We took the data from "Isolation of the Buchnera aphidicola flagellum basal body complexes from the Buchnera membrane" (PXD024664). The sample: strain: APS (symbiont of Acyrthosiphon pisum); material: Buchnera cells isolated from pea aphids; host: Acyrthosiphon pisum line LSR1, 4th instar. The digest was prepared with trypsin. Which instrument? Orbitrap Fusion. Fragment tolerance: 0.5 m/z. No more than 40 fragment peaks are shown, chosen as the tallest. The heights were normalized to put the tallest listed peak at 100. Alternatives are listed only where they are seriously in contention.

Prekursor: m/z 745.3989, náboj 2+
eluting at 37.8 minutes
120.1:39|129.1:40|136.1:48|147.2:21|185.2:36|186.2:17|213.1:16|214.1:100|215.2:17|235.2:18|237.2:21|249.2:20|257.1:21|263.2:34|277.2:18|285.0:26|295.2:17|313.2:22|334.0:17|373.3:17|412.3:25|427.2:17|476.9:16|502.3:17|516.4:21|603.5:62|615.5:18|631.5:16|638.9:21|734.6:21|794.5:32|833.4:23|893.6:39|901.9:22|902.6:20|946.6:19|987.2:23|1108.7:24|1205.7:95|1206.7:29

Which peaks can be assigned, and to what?
147.2 (y1), 373.3 (y3), 502.3 (y4), 631.5 (y5), 794.5 (y6), 893.6 (y7), 1108.7 (y9), 1205.7 (y10), 603.5 (y10 2+), 638.9 (y11 2+), 214.1 (b3), 285.0 (b4), 129.1 (y1-H2O), 136.1 (Y immonium), 1206.7 (y10 iso1)

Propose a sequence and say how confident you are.
- GGVAPSQVYEEIIK (99%)

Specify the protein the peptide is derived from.
Argininosuccinate lyase (argH, P57159), residues 438 to 451.